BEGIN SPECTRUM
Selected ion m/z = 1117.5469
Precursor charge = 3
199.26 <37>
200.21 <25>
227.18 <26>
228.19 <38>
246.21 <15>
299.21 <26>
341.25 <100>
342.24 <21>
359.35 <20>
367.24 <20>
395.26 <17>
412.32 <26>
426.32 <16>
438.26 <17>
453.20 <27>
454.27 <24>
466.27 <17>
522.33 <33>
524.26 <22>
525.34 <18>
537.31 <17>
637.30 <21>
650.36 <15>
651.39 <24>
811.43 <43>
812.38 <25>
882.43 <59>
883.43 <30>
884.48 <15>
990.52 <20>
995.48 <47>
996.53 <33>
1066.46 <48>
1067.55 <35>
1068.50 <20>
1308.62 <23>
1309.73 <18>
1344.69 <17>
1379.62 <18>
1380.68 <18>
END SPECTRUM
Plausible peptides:
- LINLAAAEGHPSAVMDM(ox)SFANQALAC(cam)EYLVK - 0.50
- LINLAAAEGHPSAVM(ox)DMSFANQALAC(cam)EYLVK - 0.45
Taxon: Trichodesmium erythraeum
Measured neutral mass: 3349.619 Da
Interpreted peaks for the leading candidate: 341.25 (b3), 882.43 (y7), 1066.46 (y9), 995.48 (y8), 811.43 (y6), 228.19 (y2-H2O), 199.26 (a2), 1067.55 (y9 M+1), 522.33 (y4), 996.53 (y8 M+1), 883.43 (y7 M+1), 227.18 (b2), 812.38 (y6 M+1), 651.39 (y5), 1308.62 (y11), 990.52 (b10), 359.35 (y3), 1309.73 (y11 M+1), 1380.68 (y12 M+1), 1379.62 (y12), 1344.69 (b14), 426.32 (a4), 650.36 (b7-NH3), 246.21 (y2)

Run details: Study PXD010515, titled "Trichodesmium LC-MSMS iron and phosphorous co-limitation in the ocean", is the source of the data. Organism of origin: Trichodesmium erythraeum IMS101. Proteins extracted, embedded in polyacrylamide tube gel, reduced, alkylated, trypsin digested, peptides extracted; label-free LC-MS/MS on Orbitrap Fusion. Protein cleavage by trypsin. Instrument: Orbitrap Fusion. MS2 resolution: low (0.5 m/z tolerance).